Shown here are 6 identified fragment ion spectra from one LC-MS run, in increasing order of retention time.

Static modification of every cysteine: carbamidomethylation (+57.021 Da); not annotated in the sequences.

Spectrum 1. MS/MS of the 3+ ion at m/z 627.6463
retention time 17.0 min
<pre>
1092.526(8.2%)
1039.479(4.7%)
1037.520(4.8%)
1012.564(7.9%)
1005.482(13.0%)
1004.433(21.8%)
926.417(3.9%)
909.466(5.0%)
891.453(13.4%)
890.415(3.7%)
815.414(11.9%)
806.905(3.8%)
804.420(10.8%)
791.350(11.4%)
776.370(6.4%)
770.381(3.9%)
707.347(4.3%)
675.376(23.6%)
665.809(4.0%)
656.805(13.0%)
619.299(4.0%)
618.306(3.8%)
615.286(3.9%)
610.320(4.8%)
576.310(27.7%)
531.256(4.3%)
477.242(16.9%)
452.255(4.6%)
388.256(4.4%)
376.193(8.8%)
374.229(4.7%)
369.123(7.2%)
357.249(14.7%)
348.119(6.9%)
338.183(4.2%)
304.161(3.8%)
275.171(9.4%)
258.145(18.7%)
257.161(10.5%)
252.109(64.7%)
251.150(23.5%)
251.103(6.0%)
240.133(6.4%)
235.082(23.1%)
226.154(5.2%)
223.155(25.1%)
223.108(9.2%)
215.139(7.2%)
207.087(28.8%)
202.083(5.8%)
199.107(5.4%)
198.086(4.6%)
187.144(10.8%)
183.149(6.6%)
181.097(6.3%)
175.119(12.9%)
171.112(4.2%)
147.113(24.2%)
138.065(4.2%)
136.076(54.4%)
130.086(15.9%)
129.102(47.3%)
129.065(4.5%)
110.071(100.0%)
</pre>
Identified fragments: 147.113 y1 +K, 275.171 y2 +Q, 388.256 y3 +L, 909.466 y7, 1037.520 y8 +Q, 815.414 y14++, 252.109 b2 +HN, 707.347 b7, 615.286 b11++, 665.809 b12++ +T, 129.102 y1-H2O, 130.086 y1-NH3, 257.161 y2-H2O, 258.145 y2-NH3, 891.453 y7-H2O, 806.905 y14-NH3++, 235.082 b2-NH3, 656.805 b12-H2O++, 171.112 PT-CO internal, 181.097 PT-H2O internal, 199.107 PT internal, 110.071 imm(H), 136.076 imm(Y)
Call: HNPTVTGHQEQTYLQK [0.99]
Modifications: none
Error: -0.3 ppm
Bond coverage: 9 of 15
Order not fixed by the main ion series: H1-N2, P3-G7, E10-Q11

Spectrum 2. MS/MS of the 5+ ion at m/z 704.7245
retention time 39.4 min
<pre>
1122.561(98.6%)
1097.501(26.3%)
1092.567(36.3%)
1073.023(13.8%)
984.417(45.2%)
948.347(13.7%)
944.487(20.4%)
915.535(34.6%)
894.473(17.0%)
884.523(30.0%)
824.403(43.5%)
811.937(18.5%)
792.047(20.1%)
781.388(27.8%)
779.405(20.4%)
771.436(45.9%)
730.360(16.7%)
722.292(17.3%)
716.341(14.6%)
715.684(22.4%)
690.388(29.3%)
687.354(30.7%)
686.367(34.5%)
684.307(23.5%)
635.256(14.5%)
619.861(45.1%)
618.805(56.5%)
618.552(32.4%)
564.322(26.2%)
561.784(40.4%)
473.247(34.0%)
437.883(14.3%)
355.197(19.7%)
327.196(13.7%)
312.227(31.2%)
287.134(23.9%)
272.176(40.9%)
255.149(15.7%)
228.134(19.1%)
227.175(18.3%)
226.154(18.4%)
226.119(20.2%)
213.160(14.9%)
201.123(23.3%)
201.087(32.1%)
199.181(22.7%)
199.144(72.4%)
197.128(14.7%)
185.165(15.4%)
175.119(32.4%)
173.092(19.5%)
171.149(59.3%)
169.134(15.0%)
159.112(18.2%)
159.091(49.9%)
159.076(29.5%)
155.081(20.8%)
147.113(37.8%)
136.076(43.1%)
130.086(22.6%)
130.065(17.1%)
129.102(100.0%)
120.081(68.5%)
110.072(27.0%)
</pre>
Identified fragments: 147.113 y1 +K, 690.388 y6, 915.535 y8 +PK, 779.405 y14++, 1073.023 y19++, 715.684 y19+++, 792.047 y22+++ +GAT, 824.403 y23+++ +P, 948.347 b8, 129.102 y1-H2O, 130.086 y1-NH3, 272.176 a2, 226.119 PGA internal, 110.072 imm(H), 120.081 imm(F), 159.091 imm(W)
Call: WIDDESSDTPGATPEHSHEDNGNLPKPVEAFK [0.90]
Modifications: none
Error: -0.0 ppm
Bond coverage: 8 of 31
Order not fixed by the main ion series: W1-D8, G11-T13, P14-H18, E19-L24, P25-K26, P27-F31

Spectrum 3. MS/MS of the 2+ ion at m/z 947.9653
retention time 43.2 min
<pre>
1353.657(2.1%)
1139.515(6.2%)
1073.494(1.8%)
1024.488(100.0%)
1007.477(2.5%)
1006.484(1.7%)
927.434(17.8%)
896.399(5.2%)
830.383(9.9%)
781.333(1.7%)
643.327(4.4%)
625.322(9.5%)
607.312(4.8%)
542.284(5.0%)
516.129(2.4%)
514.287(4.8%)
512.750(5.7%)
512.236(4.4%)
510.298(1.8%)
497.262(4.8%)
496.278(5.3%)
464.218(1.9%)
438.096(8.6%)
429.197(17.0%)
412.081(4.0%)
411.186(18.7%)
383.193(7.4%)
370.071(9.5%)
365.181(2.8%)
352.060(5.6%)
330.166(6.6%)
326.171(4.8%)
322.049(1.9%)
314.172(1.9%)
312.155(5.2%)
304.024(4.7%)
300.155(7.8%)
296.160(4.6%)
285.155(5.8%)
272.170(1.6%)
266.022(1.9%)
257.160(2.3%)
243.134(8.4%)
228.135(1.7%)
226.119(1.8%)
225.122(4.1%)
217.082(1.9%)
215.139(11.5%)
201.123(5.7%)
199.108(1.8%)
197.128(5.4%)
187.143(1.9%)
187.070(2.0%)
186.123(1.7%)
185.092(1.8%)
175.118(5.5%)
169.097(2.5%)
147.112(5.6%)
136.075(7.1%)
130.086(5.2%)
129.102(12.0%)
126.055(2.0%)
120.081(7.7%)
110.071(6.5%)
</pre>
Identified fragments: 147.112 y1 +K, 830.383 y8, 927.434 y9 +P, 464.218 y9++, 1024.488 y10 +P, 512.750 y10++, 1139.515 y11 +D, 1353.657 y13 +TL, 243.134 b2 +EL, 314.172 b3 +A, 429.197 b4 +D, 542.284 b5 +I, 643.327 b6 +T, 129.102 y1-H2O, 130.086 y1-NH3, 1006.484 y10-H2O, 225.122 b2-H2O, 296.160 b3-H2O, 411.186 b4-H2O, 625.322 b6-H2O, 215.139 a2, 514.287 a5, 187.070 AD internal, 226.119 AGP internal, 300.155 LAD internal, 312.155 DIT-H2O internal, 326.171 LDP internal, 330.166 DIT internal
Call: ELADITLDPPPNCSAGPK [0.99]
Modifications: only the fixed ones
Error: +1.0 ppm
Bond coverage: 10 of 17
Order not fixed by the main ion series: E1-L2, P11-P17

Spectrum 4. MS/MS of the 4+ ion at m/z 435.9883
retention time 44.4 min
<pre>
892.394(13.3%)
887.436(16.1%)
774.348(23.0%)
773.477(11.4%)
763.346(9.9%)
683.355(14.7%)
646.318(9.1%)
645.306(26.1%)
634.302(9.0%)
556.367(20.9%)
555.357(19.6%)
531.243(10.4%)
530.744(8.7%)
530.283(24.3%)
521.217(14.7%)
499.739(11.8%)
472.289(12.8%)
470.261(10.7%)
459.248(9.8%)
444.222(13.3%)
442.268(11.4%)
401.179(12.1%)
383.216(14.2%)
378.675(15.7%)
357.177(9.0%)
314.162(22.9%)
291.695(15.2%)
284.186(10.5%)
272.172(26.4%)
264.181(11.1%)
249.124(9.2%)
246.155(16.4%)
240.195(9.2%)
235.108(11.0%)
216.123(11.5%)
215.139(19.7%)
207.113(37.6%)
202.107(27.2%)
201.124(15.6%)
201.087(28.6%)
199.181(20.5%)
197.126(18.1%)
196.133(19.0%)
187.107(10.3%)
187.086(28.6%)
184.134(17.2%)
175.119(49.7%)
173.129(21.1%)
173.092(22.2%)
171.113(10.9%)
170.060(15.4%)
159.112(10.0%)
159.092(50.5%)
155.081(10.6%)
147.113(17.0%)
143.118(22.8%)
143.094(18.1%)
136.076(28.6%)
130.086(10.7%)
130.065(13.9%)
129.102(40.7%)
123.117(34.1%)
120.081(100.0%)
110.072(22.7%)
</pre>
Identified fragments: 175.119 y1 +R, 246.155 y2 +A, 383.216 y3 +H, 530.283 y4 +F, 645.306 y5 +D, 774.348 y6 +E, 887.436 y7 +I, 444.222 y7++, 442.268 b4, 555.357 b5 +I, 378.675 y6-H2O++, 499.739 y8-H2O++, 110.072 imm(H), 120.081 imm(F)
Call: IKEAIVAEIEDFHAR [0.99]
Modifications: none
Error: +2.0 ppm
Bond coverage: 9 of 14
Order not fixed by the main ion series: I1-A4, V6-E8

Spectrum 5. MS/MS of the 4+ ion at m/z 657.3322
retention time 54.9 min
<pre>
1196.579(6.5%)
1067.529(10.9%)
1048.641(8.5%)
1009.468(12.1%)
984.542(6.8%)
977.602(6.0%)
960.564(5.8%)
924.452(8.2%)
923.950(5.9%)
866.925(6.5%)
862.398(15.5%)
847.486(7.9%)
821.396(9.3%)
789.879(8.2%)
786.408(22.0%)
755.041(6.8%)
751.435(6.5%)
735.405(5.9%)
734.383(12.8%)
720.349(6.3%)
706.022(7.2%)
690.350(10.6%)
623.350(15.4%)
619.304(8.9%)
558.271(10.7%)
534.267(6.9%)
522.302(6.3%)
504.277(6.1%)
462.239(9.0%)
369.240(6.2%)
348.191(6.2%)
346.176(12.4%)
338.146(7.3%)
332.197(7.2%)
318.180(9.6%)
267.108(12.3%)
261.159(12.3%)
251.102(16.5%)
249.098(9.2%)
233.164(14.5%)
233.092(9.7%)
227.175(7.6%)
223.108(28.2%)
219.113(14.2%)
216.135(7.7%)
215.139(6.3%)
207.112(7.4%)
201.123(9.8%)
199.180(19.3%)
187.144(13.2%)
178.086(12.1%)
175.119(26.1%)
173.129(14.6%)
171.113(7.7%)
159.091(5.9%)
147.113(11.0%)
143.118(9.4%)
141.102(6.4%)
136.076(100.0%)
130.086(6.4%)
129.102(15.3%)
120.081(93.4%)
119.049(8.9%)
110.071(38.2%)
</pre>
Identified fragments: 175.119 y1 +R, 522.302 y4 +SFI, 623.350 y5 +T, 786.408 y6 +Y, 462.239 y7++ +H, 1067.529 y9 +SG, 534.267 y9++, 1196.579 y10 +E, 866.925 y15++, 923.950 y16++ +N, 706.022 y19+++ +AVV, 755.041 y20+++ +F, 251.102 b2 +YS, 789.879 y14-NH3++, 233.092 b2-H2O, 346.176 b3-H2O, 223.108 a2, 143.118 AV-CO internal, 171.113 AV internal, 173.129 SL-CO internal, 187.144 TL-CO internal, 201.123 SL internal, 215.139 TL internal, 219.113 FA internal, 233.164 LF-CO internal, 261.159 LF internal, 318.180 FAV internal, 332.197 LFA internal, 348.191 SLF internal, 110.071 imm(H), 120.081 imm(F), 136.076 imm(Y), 924.452 y16++ M+1
Call: YSLFAVVNHQGTLESGHYTSFIR [0.99]
Modifications: none
Error: +0.8 ppm
Bond coverage: 12 of 22
Order not fixed by the main ion series: Y1-S2, A5-V7, H9-L13, S15-G16, S20-I22

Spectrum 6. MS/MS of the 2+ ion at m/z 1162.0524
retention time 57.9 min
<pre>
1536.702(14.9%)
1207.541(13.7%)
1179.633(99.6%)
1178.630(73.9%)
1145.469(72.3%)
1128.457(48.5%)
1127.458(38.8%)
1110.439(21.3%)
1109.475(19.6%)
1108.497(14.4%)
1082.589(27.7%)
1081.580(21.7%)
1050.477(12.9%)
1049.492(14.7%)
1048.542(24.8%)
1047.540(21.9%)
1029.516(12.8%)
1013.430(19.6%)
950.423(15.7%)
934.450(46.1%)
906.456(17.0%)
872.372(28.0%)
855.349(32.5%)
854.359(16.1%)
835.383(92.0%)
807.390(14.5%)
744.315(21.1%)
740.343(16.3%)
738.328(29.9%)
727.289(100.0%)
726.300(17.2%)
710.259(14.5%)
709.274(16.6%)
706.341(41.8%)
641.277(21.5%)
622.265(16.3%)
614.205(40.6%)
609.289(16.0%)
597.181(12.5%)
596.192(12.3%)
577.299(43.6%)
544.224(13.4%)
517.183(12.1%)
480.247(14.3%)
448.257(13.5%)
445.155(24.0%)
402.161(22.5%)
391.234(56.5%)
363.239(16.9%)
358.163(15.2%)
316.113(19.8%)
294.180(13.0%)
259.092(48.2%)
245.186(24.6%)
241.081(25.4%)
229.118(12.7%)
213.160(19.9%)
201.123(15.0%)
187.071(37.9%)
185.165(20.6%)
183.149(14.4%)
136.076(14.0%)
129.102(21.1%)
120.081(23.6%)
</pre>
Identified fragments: 245.186 y2 +LL, 1081.580 y10, 1178.630 y11 +P, 402.161 b4, 517.183 b5 +D, 744.315 b7 +NL, 872.372 b8 +Q, 1145.469 b11 +GTD, 614.205 b6-NH3, 726.300 b7-H2O, 727.289 b7-NH3, 854.359 b8-H2O, 855.349 b8-NH3, 1127.458 b11-H2O, 294.180 PPV internal, 316.113 GEE internal, 358.163 EEV internal, 391.234 PPPV internal, 445.155 GEEE internal, 448.257 PPPVG internal, 480.247 PPVGE internal, 577.299 PPPVGE internal, 609.289 PPVGEE internal, 641.277 PVGEEE internal, 1082.589 y10 M+1, 1128.457 b11-H2O M+1, 1179.633 y11 M+1
Call: QGSEDNLQGTDPPPVGEEEVLL [0.90]
Modifications: none
Error: +1.7 ppm
Bond coverage: 7 of 21
Order not fixed by the main ion series: Q1-E4, N6-L7, G9-D11, P13-V20

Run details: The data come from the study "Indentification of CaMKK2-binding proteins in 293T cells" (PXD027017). Species of origin: Homo sapiens. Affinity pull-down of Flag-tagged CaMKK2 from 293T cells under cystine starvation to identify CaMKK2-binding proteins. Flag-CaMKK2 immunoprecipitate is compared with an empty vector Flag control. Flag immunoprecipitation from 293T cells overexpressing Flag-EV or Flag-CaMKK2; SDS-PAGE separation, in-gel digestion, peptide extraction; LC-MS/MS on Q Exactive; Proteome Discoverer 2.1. Conditions of this sample: strain: HEK293T; material: cells; genotype: overexpression of Flag-CaMKK2; treatment: pull-down with bait Flag-CaMKK2; extract: anti-Flag immunoprecipitate. enzyme=trypsin. MS instrument: Q Exactive | fragmentation: HCD.